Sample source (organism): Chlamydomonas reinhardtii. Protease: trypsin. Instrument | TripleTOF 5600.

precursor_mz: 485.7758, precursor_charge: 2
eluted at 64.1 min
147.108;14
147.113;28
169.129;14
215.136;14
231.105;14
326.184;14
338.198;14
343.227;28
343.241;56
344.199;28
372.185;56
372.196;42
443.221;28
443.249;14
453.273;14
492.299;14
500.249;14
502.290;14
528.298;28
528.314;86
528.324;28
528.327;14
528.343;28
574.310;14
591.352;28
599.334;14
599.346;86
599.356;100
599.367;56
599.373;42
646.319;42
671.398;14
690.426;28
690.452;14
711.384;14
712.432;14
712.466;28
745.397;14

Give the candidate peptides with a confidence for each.
(pyro)-QFIAGQPVK
Confidence: confident

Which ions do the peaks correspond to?
147.113 = y1, 343.241 = y3, 344.199 = a3, 372.196 = b3, 443.221 = b4, 500.249 = b5, 528.314 = y5, 599.356 = y6, 712.432 = y7